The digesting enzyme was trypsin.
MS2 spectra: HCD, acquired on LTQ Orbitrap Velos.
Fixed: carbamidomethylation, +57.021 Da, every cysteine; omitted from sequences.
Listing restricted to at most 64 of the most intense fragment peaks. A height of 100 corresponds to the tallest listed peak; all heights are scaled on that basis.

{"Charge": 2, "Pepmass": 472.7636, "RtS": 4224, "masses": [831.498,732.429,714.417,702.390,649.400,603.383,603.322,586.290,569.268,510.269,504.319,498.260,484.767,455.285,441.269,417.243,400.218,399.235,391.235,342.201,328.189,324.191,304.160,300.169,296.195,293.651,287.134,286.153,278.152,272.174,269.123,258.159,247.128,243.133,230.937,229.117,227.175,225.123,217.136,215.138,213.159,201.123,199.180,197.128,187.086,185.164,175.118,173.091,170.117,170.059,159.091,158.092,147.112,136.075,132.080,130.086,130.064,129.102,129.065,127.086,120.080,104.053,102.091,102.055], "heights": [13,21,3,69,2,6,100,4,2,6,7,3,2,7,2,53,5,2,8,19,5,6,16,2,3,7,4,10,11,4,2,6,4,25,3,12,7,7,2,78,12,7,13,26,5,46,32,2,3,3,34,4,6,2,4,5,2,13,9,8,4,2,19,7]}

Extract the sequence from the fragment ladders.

The precursor ion at m/z 472.7636 carries charge 2+, so its neutral mass is 943.513 Da.

Series: y; read from: C-terminus; start: water plus a proton (19.018):
y1 175.118: +156.100 = R
y2 304.160: +129.042 = E
y3 417.243: +113.083 = L/I
y4 603.322: +186.079 = W
y5 702.390: +99.068 = V
From the end of the y ladder to the whole peptide (MH+): 242.13 = possibly E + L/I, or K + N

b series (read from the N-terminus; start 1.007, a proton):
b2 243.133: +242.126 = possibly E + L/I, or K + N
b3 342.201: +99.068 = V

These singly charged ions give only part of the sequence: [gap 242.126]VWLER. Leu and Ile weigh the same, so both are written L.

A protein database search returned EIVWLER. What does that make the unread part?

The gap of 242.126 is EI, calculated 242.127.
Peptide mass: 943.513 Da (calculated).

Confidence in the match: firm, 99%
Assignments:
603.322 → y(4)
215.138 → a(2)
702.390 → y(5)
417.243 → y(3)
159.091 → imm. W
175.118 → y(1)
243.133 → b(2)
342.201 → b(3)
304.160 → y(2)
286.153 → y(2)-H2O
225.123 → b(2)-H2O
102.055 → a(1)
293.651 → y(4)-NH3^2+
324.191 → b(3)-H2O
510.269 → b(4)-H2O
400.218 → y(3)-NH3
287.134 → y(2)-NH3
272.174 → internal WL-CO
586.290 → y(4)-NH3
158.092 → y(1)-NH3
300.169 → internal WL
399.235 → y(3)-H2O
Probably co-isolated: IVEVLLMK, charge 2, m/z 472.80; its peaks: y(1) 147.112, b(2) 213.159, y(2) 278.152, y(3) 391.235, b(4) 441.269, y(4) 504.319, y(5) 603.383, y(6) 732.429, y(7) 831.498